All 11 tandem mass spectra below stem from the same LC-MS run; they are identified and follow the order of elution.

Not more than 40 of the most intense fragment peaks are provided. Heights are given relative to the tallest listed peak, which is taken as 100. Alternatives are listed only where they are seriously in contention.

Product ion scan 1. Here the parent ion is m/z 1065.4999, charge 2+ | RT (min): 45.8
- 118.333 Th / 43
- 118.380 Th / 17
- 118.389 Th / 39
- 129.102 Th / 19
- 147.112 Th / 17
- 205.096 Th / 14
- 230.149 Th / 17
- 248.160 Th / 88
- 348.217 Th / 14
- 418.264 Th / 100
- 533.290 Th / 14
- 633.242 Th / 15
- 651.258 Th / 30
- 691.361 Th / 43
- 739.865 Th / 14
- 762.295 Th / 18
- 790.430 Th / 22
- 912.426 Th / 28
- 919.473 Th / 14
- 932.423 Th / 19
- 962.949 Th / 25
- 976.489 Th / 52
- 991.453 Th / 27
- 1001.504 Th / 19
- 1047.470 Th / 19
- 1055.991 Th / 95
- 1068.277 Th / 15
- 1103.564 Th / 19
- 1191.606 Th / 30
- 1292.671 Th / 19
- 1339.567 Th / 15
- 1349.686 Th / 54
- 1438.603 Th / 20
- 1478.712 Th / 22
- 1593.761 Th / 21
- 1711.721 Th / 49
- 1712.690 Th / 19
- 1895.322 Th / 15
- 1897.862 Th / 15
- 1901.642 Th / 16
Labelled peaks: 129.102 is y1-H2O | 147.112 is y1 | 205.096 is b2 | 230.149 is y2-H2O | 248.160 is y2 | 418.264 is y4 | 533.290 is y5 | 633.242 is b6-H2O | 651.258 is b6 | 691.361 is y7 | 739.865 is y15²⁺ | 762.295 is b7-H2O | 790.430 is y8 | 912.426 is y18²⁺ | 919.473 is y9 | 932.423 is b19-H2O²⁺ | 962.949 is y19²⁺ | 976.489 is y10 | 991.453 is y20²⁺ | 1055.991 is precursor-H2O²⁺ | 1191.606 is y12 | 1292.671 is y13 | 1339.567 is b13 | 1349.686 is y14 | 1478.712 is y15 | 1593.761 is y16 | 1711.721 is b17
Best candidate: FGTTEDEGTSKGEVSADGITK picked at isotope +1
Conf.: near certain
Mods: none
Calculated monoisotopic mass: 2127.9808 Da
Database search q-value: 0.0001

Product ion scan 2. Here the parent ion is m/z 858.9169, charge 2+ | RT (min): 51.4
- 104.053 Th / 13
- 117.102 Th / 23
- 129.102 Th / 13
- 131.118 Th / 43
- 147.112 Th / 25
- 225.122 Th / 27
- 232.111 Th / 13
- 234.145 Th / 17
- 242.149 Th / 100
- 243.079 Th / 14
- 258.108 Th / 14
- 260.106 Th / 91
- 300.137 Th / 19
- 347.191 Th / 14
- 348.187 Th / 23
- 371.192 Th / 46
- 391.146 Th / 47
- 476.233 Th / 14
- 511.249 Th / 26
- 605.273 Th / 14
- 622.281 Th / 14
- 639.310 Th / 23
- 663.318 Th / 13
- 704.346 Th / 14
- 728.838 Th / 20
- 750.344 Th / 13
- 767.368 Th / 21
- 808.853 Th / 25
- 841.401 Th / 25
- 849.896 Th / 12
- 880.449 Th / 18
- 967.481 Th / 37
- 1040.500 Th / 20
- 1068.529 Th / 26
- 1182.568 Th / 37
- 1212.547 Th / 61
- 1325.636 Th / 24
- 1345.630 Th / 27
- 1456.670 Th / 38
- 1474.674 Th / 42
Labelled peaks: 129.102 is y1-H2O | 147.112 is y1 | 225.122 is b2-NH3 | 234.145 is y2 | 242.149 is b2 | 258.108 is int(QE) | 348.187 is y3 | 371.192 is b3 | 511.249 is y4 | 622.281 is y5-NH3 | 639.310 is y5 | 728.838 is y12-H2O²⁺ | 750.344 is y6-NH3 | 767.368 is y6 | 849.896 is precursor-NH3²⁺ | 880.449 is y7 | 967.481 is y8 | 1068.529 is y9 | 1182.568 is y10 | 1345.630 is y11 | 1456.670 is y12-H2O | 1474.674 is y12
Best candidate: LQEYNTSLQQYNSK picked at isotope +1
Conf.: near certain
Mods: none
Calculated monoisotopic mass: 1714.8162 Da
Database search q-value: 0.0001

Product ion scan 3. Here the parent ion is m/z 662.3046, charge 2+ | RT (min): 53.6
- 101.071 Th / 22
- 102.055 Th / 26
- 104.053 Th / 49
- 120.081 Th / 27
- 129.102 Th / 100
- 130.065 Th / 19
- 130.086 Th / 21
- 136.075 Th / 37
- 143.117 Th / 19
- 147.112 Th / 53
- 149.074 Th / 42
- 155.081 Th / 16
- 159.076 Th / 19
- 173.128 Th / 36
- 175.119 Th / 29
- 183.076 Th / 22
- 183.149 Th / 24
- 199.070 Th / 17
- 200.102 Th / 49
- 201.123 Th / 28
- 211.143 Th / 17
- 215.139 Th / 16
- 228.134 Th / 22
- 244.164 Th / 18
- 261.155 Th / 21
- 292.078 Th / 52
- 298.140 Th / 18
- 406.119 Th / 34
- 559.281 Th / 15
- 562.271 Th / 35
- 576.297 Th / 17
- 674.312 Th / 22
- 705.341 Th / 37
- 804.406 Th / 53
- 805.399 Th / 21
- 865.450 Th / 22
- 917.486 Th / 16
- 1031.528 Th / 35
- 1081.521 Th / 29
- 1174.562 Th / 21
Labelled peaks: 102.055 is E immonium | 104.053 is M immonium | 129.102 is y1-H2O | 130.086 is y1-NH3 | 147.112 is y1 | 261.155 is y2 | 292.078 is b2 | 406.119 is b3 | 576.297 is y5 | 705.341 is y6 | 804.406 is y7 | 917.486 is y8 | 1031.528 is y9
Best candidate: MC(cam)NLVEDTVNK picked at isotope +1
Conf.: very likely
Mods: carbamidomethylation on C2
Calculated monoisotopic mass: 1321.6006 Da
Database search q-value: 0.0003

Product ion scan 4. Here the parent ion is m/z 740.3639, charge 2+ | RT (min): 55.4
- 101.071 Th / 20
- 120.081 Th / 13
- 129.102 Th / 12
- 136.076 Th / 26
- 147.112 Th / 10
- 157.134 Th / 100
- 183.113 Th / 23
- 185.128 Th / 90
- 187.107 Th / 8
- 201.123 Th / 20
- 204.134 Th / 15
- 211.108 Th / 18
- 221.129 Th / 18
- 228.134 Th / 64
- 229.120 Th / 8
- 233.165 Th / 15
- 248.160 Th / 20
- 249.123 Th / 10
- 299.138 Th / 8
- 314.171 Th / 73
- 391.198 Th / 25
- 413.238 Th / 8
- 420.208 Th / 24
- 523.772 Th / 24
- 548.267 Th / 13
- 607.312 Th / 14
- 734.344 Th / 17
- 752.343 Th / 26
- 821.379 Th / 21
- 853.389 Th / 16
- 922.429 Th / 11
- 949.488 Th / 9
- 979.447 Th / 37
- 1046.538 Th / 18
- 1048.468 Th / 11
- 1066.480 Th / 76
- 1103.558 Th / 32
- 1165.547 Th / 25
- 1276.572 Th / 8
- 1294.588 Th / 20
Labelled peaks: 101.071 is Q immonium | 129.102 is y1-H2O | 147.112 is y1 | 157.134 is a2 | 185.128 is b2 | 187.107 is y2-NH3 | 201.123 is int(EV-CO) | 204.134 is y2 | 211.108 is int(EV-H2O) | 229.120 is int(EV) | 314.171 is b3 | 413.238 is b4 | 420.208 is y4 | 548.267 is y5 | 734.344 is y6 | 821.379 is y7 | 922.429 is y8 | 979.447 is y9 | 1048.468 is y10-H2O | 1066.480 is y10 | 1165.547 is y11 | 1276.572 is y12-H2O | 1294.588 is y12
Best candidate: AIEVSGTSWQTDGK picked at isotope +1
Conf.: near certain
Mods: none
Calculated monoisotopic mass: 1477.7049 Da
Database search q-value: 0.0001

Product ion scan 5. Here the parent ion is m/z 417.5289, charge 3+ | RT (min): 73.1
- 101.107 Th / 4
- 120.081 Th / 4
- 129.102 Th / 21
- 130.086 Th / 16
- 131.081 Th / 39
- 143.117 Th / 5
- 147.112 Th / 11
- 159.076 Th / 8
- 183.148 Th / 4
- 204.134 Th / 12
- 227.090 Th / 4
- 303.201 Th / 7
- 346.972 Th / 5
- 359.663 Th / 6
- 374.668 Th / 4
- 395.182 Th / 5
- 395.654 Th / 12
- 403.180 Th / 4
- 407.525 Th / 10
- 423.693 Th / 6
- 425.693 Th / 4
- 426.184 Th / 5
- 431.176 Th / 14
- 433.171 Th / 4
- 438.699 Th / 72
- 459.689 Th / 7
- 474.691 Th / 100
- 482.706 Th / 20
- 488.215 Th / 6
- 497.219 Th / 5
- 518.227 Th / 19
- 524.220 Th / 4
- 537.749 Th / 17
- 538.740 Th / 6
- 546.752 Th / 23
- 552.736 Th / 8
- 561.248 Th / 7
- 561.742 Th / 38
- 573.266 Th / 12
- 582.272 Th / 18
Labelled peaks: 101.107 is K immonium | 120.081 is F immonium | 129.102 is y1-H2O | 130.086 is y1-NH3 | 131.081 is a2 | 147.112 is y1 | 159.076 is b2 | 204.134 is y2 | 303.201 is y3 | 488.215 is y9-H2O²⁺ | 497.219 is y9²⁺ | 537.749 is y10-H2O²⁺ | 546.752 is y10²⁺ | 573.266 is y11-H2O²⁺ | 582.272 is y11²⁺
Best candidate: SAVIFGYGDVGK plus a calcium ion in place of two protons (+37.947 Da), site not determined
Conf.: very likely

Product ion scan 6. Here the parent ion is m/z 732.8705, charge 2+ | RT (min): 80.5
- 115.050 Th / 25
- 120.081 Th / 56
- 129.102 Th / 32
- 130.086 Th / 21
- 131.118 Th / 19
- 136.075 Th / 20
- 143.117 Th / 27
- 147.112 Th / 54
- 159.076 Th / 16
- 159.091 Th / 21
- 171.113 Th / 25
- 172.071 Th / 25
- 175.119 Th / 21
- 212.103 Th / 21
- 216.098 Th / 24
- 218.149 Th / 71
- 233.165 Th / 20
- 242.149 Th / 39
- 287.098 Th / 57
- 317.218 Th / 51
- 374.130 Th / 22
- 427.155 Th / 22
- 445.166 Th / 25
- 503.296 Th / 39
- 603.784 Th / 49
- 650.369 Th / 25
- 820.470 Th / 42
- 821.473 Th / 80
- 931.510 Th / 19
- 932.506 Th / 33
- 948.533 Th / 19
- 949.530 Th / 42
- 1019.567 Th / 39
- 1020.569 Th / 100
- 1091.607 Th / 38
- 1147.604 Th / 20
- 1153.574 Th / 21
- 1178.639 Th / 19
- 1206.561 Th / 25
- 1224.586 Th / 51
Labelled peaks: 115.050 is b2 | 120.081 is F immonium | 129.102 is y1-H2O | 130.086 is y1-NH3 | 143.117 is int(GL-CO) | 147.112 is y1 | 159.076 is int(SA) | 159.091 is W immonium | 171.113 is int(GL) | 172.071 is b3 | 218.149 is y2 | 287.098 is b4 | 317.218 is y3 | 374.130 is b5 | 427.155 is b6-H2O | 445.166 is b6 | 503.296 is y4 | 650.369 is y5 | 820.470 is y7 | 821.473 is y7 M+1 | 931.510 is y8-NH3 | 932.506 is y8-NH3 M+1 | 948.533 is y8 | 949.530 is y8 M+1 | 1019.567 is y9 | 1020.569 is y9 M+1
Best candidate: GGGDSAAQGLFWVAK picked at isotope +1
Conf.: near certain
Mods: none
Calculated monoisotopic mass: 1462.7205 Da
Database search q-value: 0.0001

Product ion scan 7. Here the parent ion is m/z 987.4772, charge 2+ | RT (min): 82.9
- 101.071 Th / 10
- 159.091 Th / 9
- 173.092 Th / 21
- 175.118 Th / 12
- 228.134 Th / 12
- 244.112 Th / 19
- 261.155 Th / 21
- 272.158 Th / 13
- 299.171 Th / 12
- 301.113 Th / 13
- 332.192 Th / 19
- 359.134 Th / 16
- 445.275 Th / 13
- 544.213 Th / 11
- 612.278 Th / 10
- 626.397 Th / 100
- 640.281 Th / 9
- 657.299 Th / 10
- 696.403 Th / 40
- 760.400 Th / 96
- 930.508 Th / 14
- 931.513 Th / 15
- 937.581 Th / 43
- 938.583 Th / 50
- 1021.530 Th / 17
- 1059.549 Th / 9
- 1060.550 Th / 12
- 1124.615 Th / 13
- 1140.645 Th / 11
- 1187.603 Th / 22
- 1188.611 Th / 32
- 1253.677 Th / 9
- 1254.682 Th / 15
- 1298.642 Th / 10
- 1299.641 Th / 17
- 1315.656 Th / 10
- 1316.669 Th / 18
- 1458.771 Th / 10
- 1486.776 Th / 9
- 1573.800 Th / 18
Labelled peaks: 101.071 is Q immonium | 159.091 is W immonium | 244.112 is b2 | 261.155 is y3 | 299.171 is int(QGI) | 301.113 is int(DQG) | 332.192 is y4 | 359.134 is b3 | 445.275 is y5 | 544.213 is b5 | 657.299 is b6 | 696.403 is y8-CH4SO | 760.400 is y8 | 930.508 is y10 | 931.513 is y10 M+1 | 1059.549 is y11 | 1060.550 is y11 M+1 | 1187.603 is y13 | 1188.611 is y13 M+1 | 1298.642 is y14-H2O | 1299.641 is y14-H2O M+1
Best candidate: GWDQGIQ(deam)GAEGIPAM(ox)LAGGK picked at isotope +1
Conf.: very likely
Mods: deamidation on Q7 and oxidation on M15
Calculated monoisotopic mass: 1971.9360 Da

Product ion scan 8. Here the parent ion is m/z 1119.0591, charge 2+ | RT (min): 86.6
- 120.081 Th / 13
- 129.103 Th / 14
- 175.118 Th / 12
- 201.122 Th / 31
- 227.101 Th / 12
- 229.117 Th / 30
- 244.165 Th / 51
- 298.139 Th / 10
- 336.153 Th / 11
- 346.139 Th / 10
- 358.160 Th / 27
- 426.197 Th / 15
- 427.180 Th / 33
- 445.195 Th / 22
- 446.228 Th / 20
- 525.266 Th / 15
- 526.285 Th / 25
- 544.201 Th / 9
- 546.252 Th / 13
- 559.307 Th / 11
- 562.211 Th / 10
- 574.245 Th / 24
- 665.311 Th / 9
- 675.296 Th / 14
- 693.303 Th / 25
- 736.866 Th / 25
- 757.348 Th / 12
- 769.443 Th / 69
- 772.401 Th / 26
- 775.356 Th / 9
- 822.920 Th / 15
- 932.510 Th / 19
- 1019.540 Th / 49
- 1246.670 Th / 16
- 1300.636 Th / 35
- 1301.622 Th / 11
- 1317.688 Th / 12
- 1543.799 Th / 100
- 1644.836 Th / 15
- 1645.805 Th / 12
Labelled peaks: 120.081 is F immonium | 129.103 is y1-H2O | 201.122 is a2 | 227.101 is int(PE) | 229.117 is b2 | 244.165 is y2 | 298.139 is int(PEA) | 336.153 is int(SFT) | 358.160 is b3 | 426.197 is int(PEAQ) | 427.180 is b4-H2O | 445.195 is b4 | 446.228 is y4 | 525.266 is int(PEAQV) | 526.285 is int(PIISD) | 559.307 is y5 | 574.245 is b5-H2O | 665.311 is a6 | 675.296 is b6-H2O | 693.303 is b6 | 769.443 is y7 | 772.401 is y14²⁺ | 822.920 is y15²⁺ | 932.510 is y8 | 1019.540 is y9 | 1246.670 is y11 | 1317.688 is y12 | 1543.799 is y14 | 1644.836 is y15
Best candidate: DIESFTPEAQVSYPIISDPK picked at isotope +1
Conf.: near certain
Mods: none
Calculated monoisotopic mass: 2235.0947 Da
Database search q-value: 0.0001

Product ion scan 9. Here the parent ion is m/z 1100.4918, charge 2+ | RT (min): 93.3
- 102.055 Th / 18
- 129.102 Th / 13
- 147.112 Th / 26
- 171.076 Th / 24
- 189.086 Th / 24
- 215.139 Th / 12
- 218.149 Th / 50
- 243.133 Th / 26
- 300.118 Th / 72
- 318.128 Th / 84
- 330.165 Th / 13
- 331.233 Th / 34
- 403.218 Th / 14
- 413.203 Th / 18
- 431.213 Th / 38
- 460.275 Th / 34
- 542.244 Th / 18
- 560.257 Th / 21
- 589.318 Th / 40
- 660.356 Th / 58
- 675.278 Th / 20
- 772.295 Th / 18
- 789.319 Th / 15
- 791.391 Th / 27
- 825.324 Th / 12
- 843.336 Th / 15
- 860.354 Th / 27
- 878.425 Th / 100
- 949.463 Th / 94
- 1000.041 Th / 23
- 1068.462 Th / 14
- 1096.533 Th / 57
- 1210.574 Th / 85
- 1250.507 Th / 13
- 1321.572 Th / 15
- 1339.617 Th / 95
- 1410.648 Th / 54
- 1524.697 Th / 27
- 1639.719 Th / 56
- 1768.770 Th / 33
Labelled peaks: 102.055 is E immonium | 129.102 is y1-H2O | 147.112 is y1 | 171.076 is b2-H2O | 189.086 is b2 | 215.139 is int(EL-CO) | 218.149 is y2 | 243.133 is int(EL) | 300.118 is b3-H2O | 318.128 is b3 | 330.165 is int(SEL) | 331.233 is y3 | 403.218 is a4 | 413.203 is b4-H2O | 431.213 is b4 | 460.275 is y4 | 542.244 is b5-H2O | 560.257 is b5 | 589.318 is y5 | 660.356 is y6 | 675.278 is b6 | 772.295 is b7-NH3 | 789.319 is b7 | 791.391 is y7 | 843.336 is b8-NH3 | 860.354 is b8 | 878.425 is y8 | 949.463 is y9 | 1096.533 is y10 | 1210.574 is y11 | 1250.507 is b11 | 1339.617 is y12 | 1410.648 is y13 | 1524.697 is y14 | 1639.719 is y15 | 1768.770 is y16
Best candidate: TSELEDNAENFASMAEELAK picked at isotope +1
Conf.: near certain
Mods: none
Calculated monoisotopic mass: 2197.9685 Da
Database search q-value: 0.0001

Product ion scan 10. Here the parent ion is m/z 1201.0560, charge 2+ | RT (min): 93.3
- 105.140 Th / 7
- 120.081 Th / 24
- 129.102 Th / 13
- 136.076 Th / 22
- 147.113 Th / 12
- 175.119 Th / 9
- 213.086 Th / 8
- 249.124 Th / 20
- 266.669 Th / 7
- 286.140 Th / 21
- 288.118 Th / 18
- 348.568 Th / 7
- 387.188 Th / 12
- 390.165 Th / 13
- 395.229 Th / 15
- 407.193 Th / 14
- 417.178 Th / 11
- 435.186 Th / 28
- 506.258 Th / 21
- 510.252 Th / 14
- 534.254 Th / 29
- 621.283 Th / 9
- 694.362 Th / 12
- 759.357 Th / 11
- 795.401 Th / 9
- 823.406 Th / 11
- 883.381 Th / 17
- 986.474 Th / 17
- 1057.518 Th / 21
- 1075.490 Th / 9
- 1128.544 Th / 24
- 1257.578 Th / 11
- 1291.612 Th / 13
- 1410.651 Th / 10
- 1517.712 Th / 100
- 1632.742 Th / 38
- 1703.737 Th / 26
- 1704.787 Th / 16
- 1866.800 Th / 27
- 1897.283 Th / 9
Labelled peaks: 120.081 is F immonium | 129.102 is y1-H2O | 136.076 is Y immonium | 147.113 is y1 | 213.086 is int(DP) | 249.124 is b2 | 286.140 is int(GEV) | 288.118 is int(TGE) | 387.188 is int(TGEV) | 390.165 is int(PEY) | 395.229 is y3 | 407.193 is a4 | 417.178 is b4-H2O | 435.186 is b4 | 506.258 is a5 | 510.252 is y4 | 534.254 is b5 | 759.357 is y13²⁺ | 823.406 is y7 | 883.381 is b8 | 986.474 is y8 | 1057.518 is y9 | 1128.544 is y10 | 1291.612 is y11 | 1517.712 is y13 | 1632.742 is y14
Best candidate: FTGEVYADPEYAAYEALDFTK picked at isotope +1
Conf.: near certain
Mods: none
Calculated monoisotopic mass: 2399.0845 Da
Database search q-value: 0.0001

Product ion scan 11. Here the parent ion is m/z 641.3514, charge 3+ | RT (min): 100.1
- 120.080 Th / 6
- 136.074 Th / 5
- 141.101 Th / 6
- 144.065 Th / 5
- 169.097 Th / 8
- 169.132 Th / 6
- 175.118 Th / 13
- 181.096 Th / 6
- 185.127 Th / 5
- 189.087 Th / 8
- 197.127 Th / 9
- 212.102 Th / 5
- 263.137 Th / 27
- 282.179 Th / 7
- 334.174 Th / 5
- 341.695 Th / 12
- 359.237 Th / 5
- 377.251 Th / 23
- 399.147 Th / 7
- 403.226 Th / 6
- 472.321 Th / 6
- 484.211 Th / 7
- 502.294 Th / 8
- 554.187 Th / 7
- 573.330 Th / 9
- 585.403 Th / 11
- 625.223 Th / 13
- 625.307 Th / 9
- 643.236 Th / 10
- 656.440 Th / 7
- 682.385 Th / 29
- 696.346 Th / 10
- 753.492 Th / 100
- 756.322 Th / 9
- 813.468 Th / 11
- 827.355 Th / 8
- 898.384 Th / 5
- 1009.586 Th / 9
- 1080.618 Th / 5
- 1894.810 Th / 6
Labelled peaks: 136.074 is Y immonium | 141.101 is int(PA-CO) | 169.097 is int(PA) | 175.118 is y1 | 185.127 is int(AL) | 282.179 is int(AIP) | 334.174 is b3 | 359.237 is y3 | 377.251 is y7²⁺ | 472.321 is y4 | 554.187 is b5-H2O | 585.403 is y5 | 625.223 is b6-H2O | 643.236 is b6 | 656.440 is y6 | 753.492 is y7 | 756.322 is b7 | 827.355 is b8 | 898.384 is b9
Best candidate: YAVC(triox)SALAASAIPALLLAR
Conf.: very likely
Mods: trioxidation on C4
Calculated monoisotopic mass: 1921.0343 Da
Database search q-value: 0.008

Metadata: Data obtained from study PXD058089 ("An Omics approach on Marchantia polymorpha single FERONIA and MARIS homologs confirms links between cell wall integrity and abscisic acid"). Species: Marchantia polymorpha. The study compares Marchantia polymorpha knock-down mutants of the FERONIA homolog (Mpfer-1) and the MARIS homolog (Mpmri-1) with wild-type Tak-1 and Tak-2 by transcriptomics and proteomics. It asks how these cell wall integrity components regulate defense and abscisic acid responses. Conditions of this sample: run type: fraction series; material: thallus with rhizoids; pooled conditions: Tak-1, Tak-2, Mpfer-1, Mpmri-1; extract: strong cation exchange fractionation; fraction: SCX fraction 5. The enzyme used for digestion was trypsin. Instrument: Q Exactive Plus; fragmentation: HCD.